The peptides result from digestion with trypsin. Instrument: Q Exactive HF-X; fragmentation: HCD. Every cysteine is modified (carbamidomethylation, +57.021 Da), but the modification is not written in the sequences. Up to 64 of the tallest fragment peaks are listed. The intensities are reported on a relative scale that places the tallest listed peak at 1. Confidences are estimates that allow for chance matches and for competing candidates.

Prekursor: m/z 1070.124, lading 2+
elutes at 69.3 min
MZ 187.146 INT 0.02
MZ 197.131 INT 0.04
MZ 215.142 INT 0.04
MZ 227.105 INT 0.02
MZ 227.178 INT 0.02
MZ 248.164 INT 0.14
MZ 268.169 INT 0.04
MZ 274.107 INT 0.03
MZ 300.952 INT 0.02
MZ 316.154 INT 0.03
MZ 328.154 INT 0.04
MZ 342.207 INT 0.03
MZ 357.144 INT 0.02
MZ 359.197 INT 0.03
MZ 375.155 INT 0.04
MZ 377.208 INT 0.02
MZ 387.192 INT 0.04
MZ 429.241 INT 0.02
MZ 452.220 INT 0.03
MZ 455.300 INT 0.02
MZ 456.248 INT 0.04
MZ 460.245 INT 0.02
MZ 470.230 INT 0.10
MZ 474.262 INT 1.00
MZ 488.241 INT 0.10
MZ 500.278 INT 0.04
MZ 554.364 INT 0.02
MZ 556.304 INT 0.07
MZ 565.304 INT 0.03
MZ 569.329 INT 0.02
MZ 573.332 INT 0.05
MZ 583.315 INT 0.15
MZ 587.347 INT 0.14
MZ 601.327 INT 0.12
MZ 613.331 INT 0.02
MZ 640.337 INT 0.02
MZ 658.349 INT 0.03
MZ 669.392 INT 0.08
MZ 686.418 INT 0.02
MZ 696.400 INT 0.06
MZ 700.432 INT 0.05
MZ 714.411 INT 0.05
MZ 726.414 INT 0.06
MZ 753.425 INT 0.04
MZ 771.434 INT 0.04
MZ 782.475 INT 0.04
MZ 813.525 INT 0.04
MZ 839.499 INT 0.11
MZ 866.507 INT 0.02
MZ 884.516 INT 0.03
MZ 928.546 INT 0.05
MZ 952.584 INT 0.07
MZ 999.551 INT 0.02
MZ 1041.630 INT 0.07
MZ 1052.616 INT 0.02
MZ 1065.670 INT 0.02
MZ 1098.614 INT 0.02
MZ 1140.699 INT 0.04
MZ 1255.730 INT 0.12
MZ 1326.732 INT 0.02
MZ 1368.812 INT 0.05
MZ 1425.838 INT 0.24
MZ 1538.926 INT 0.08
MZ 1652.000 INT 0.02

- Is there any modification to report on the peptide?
  None.

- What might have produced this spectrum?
  LTASDLLGLDVIDLLIPETK
Match confidence: 0.99

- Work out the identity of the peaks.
  248.16	y2+
377.21	y3+
474.26	y4+
587.35	y5+
700.43	y6+
813.53	y7+
928.55	y8+
1041.63	y9+
1140.70	y10+
1255.73	y11+
1368.81	y12+
1425.84	y13+
1538.93	y14+
1652.00	y15+
215.14	b2+
488.24	b5+
601.33	b6+
714.41	b7+
771.43	b8+
884.52	b9+
999.55	b10+
1098.61	b11+
1326.73	b13+
359.20	y3-H2O+
456.25	y4-H2O+
197.13	b2-H2O+
268.17	b3-H2O+
470.23	b5-H2O+
583.32	b6-H2O+
696.40	b7-H2O+
753.43	b8-H2O+
866.51	b9-H2O+
187.15	a2+
460.25	a5+
573.33	a6+
686.42	a7+
227.11	int(PE)
227.18	int(LL)
274.11	int(ASD)
316.15	int(SDL)
328.15	int(PET)
342.21	int(DLL)
375.16	int(TASD)
387.19	int(ASDL)
429.24	int(SDLL)

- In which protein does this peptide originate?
  acetyl-CoA carboxytransferase (RAK27_06100, A0AAW9JSG3, Carnobacterium maltaromaticum), residues 200 to 219.